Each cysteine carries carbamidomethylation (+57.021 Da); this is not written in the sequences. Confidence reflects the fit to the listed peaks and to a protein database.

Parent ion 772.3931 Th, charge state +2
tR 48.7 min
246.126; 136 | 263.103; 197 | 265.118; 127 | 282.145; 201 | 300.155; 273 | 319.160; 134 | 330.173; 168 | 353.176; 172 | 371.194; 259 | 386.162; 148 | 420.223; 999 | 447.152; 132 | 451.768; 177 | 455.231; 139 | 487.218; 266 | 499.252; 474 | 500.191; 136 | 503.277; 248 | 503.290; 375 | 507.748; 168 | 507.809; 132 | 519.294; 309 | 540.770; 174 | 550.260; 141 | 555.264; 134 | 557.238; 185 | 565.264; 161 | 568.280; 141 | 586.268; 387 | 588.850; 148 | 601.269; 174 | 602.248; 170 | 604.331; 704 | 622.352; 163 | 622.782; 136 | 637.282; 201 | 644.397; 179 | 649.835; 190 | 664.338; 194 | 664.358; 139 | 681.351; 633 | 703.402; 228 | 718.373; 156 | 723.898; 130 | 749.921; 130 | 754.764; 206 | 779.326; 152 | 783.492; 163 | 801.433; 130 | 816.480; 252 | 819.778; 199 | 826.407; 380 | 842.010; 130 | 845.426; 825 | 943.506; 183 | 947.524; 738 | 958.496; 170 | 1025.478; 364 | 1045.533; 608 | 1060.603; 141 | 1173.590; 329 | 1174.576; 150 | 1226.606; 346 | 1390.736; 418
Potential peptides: {"EGIAQSLYYVWSK": "near certain"}
Theoretical neutral mass: 1542.7718 Da | Share of listed intensity explained: 39% | Cleavages seen: 7 of 12 | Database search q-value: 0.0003 | Protein: Transposase (CCNA_00661, A0A0H3C6B3) | Order not shown by the fragments: E1-I3, W11-K13
What each peak is: b3-H2O = 282.145, b3 = 300.155, b4-H2O = 353.176, b4 = 371.194, y3 = 420.223, b5 = 499.252, y4 = 519.294, b6-H2O = 568.280, y5-H2O = 664.338, b7-H2O = 681.351, y6 = 845.426, y7 = 958.496, b9 = 1025.478, y8 = 1045.533, y9 = 1173.590, y10-H2O = 1226.606

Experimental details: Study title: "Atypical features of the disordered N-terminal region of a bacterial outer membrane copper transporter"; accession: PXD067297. This sample is of Caulobacter vibrioides NA1000 origin. Sample details: strain: NA1000; medium: PYE. Cleaved with trypsin. Instrument for these spectra: timsTOF Pro.